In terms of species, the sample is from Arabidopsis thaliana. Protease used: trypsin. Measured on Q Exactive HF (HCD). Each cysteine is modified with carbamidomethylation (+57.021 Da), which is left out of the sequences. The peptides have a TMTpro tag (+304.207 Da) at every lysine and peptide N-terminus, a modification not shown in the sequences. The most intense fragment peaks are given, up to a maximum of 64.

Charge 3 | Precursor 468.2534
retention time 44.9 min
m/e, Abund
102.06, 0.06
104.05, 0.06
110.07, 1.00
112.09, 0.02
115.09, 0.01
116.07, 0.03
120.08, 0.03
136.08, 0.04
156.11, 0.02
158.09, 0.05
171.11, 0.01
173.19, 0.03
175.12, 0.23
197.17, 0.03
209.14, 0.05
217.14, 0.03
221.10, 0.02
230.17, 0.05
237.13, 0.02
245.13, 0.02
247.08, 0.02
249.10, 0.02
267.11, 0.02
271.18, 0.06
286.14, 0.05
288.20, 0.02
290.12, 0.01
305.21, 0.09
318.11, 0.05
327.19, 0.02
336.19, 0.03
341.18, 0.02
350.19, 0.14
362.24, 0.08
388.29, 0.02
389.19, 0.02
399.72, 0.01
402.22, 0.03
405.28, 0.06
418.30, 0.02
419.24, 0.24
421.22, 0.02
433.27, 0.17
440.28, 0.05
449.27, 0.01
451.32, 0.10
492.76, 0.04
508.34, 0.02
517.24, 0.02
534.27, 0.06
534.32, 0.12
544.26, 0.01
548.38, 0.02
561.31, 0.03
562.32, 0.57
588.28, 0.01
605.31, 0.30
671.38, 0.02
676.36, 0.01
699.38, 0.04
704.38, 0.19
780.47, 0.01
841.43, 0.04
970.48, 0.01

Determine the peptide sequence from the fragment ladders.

Precursor m/z = 468.2534, charge = 3+, neutral mass = 1401.738 Da.

From the C-terminus, the y series, with water plus one proton (19.018) as its origin:
y1 175.12: +156.10 = R
y2 288.20: +113.08 = L/I
y3 419.24: +131.04 = M
y4 534.27: +115.03 = D
y5 605.31: +71.04 = A
y6 704.38: +99.07 = V
y7 841.43: +137.05 = H
y8 970.48: +129.05 = E
From the last y ion to the whole peptide (MH+): 432.27 = possibly Q, or A + G, after taking off the terminal +304.21 (order not shown)

From the N-terminus, the b series, with one proton (1.007) as its origin:
b1 362.24: +361.23 = G with the terminal +304.21
b2 433.27: +71.03 = A
b3 562.32: +129.05 = E
b4 699.38: +137.06 = H

matched_peptide = GAEHVADMLR; calculated_mass = 1401.736 Da. Note that the steps do not separate L from I.

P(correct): 99%
Peak labels: [(175.12, "y1"), (288.20, "y2"), (419.24, "y3"), (534.27, "y4"), (605.31, "y5"), (704.38, "y6"), (841.43, "y7"), (421.22, "y7 2+"), (970.48, "y8"), (362.24, "b1"), (433.27, "b2"), (562.32, "b3"), (699.38, "b4"), (350.19, "b4 2+"), (399.72, "b5 2+"), (492.76, "b7 2+"), (158.09, "y1-NH3"), (271.18, "y2-NH3"), (402.22, "y3-NH3"), (517.24, "y4-NH3"), (588.28, "y5-NH3"), (341.18, "b4-H2O 2+"), (405.28, "a2"), (534.32, "a3"), (671.38, "a4"), (171.11, "int(VA)"), (209.14, "int(HV-CO)"), (217.14, "int(ML-CO)"), (237.13, "int(HV)"), (245.13, "int(ML)"), (247.08, "int(DM)"), (249.10, "int(EH-H2O)"), (267.11, "int(EH)"), (286.14, "int(VAD)"), (318.11, "int(ADM)"), (102.06, "imm E"), (104.05, "imm M"), (110.07, "imm H"), (112.09, "imm R-NH3"), (305.21, "intact tag")]